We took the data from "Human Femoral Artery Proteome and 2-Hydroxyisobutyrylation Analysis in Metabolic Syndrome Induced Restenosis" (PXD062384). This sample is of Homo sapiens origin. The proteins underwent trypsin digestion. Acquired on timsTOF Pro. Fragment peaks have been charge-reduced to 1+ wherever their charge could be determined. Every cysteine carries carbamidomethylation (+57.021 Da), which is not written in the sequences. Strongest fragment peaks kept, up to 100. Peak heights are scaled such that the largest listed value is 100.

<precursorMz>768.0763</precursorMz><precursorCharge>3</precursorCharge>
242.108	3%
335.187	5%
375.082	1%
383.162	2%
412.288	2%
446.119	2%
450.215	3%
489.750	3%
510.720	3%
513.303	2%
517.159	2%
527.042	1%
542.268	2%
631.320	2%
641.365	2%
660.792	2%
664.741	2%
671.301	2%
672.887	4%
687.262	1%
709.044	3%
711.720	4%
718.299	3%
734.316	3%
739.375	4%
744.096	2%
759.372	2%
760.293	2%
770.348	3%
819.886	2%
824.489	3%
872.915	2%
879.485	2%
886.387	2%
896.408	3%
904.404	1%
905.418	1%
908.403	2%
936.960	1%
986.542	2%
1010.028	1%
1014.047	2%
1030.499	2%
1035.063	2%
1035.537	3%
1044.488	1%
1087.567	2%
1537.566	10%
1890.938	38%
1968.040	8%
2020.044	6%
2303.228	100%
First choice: VLAKNAAGVISKGSESTGPVTCR (prob. 60%)
Neutral mass: 2301.207 Da
Fragment annotation: b4 = 412.288; b9 = 824.489; y19-H2O^2+ = 936.960; y20^2+ = 1010.028; y19 = 1890.938; b21 = 1968.040